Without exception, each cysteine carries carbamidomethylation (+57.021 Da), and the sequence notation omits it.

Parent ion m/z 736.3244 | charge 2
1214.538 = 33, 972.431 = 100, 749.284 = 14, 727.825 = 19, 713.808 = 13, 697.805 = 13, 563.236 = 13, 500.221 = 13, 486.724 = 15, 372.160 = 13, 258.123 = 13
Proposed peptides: no peptide assigned
Observed mass: 1470.634 Da

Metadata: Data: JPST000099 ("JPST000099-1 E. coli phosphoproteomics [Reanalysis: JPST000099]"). Taxon: Escherichia coli. The sample: extract: phosphopeptide enrichment. Protease for the digest: trypsin. What were the spectra measured on? TripleTOF 5600.